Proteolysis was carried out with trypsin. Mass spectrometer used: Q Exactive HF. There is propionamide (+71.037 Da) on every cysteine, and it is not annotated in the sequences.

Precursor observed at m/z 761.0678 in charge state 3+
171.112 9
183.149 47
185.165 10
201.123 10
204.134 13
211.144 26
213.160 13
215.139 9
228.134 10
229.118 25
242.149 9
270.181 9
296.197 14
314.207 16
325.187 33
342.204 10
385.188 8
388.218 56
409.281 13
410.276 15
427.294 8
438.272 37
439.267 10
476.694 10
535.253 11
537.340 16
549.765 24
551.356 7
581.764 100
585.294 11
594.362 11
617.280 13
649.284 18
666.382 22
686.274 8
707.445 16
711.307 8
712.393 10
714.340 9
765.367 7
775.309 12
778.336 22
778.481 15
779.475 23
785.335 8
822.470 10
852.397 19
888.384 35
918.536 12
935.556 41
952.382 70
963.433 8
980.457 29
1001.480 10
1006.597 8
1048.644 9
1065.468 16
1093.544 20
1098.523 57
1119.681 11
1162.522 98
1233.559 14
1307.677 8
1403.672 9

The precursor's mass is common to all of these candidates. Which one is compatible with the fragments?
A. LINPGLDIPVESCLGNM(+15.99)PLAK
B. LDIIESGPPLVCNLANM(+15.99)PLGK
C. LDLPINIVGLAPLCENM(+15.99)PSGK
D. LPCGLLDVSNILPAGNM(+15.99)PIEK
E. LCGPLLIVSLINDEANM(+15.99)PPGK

Answer: C, LDLPINIVGLAPLCENM(+15.99)PSGK.

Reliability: confident
What each peak is:
- 581.764: y(10) 2+
- 1162.522: y(10)
- 952.382: y(8)
- 1098.523: y(10)-CH4SO
- 388.218: y(4)
- 183.149: LP-CO internal
- 935.556: b(9)
- 438.272: LPIN internal
- 888.384: y(8)-CH4SO
- 325.187: PIN internal
- 211.144: LP internal
- 229.118: b(2)
- 549.765: y(10)-CH4SO 2+
- 778.336: y(7)
- 666.382: b(6)
- 537.340: PINIV internal
- 1065.468: y(9)
- 314.207: a(3)
- 1233.559: y(11)
- 213.160: IV internal
- 204.134: y(2)
- 617.280: y(11) 2+
- 918.536: b(9)-NH3
- 775.309: PLCENM(+15.99) internal
- 594.362: PINIVG internal
- 1119.681: b(11)
- 535.253: y(5)
- 585.294: y(6)-CH4SO
- 185.165: IV-CO internal
- 201.123: a(2)
- 476.694: y(8) 2+
- 228.134: IN internal
- 342.204: b(3)
- 1403.672: y(13)
- 1048.644: b(10)
- 714.340: y(7)-CH4SO
- 171.112: GL internal
- 242.149: GLA internal
- 270.181: IVG internal
- 385.188: PLC internal